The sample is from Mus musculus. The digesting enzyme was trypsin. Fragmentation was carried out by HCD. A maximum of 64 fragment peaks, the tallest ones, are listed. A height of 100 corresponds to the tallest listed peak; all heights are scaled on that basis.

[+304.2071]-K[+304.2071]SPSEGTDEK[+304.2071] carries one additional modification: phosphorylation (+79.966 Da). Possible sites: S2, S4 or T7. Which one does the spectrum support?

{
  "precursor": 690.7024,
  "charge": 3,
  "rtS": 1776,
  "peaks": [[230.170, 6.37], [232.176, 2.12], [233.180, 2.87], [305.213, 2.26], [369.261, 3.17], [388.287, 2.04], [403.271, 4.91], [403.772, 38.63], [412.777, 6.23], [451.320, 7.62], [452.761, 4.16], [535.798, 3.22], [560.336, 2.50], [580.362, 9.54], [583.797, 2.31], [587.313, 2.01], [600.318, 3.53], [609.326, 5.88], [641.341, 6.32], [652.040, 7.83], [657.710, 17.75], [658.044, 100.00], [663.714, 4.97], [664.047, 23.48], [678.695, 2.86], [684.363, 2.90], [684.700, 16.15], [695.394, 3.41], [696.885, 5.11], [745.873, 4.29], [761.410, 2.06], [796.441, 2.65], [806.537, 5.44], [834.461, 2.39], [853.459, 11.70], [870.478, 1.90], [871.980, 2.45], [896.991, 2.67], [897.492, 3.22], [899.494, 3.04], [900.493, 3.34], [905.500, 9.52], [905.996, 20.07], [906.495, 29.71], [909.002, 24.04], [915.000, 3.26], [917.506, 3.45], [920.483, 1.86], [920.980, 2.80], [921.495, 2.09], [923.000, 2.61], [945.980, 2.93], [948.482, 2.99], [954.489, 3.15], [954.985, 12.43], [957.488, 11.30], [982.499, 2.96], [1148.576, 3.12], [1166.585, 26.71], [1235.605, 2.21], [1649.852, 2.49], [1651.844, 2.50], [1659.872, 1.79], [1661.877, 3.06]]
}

The site of modification is S2; the peptide is [+304.2071]-K[+304.2071]S[+79.9663]PSEGTDEK[+304.2071]. Localization to S2 is in line with b2^2 at 452.761, y8^2 at 583.797 and y8 at 1166.585; localization to S4 is not. ion(s): b5^2 at 609.326, y5 at 853.459 and y8 at 1166.585 | fits: S2 | does not fit: T7.

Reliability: 0.99
Fragment assignments:
658.044,p-98^3
403.772,b2-98^2
1166.585,y8
684.700,p-18^3
853.459,y5
580.362,y2
451.320,y1
609.326,b5^2
806.537,b2-98
696.885,b8-98^2
745.873,b8^2
452.761,b2^2
600.318,b5-18^2
695.394,y3
535.798,b4-18^2
369.261,b1^2
1148.576,y8-18
982.499,y6
796.441,y4
560.336,b5-98^2
583.797,y8^2
305.213,whole tag
1235.605,y9-98
761.410,b9-98^2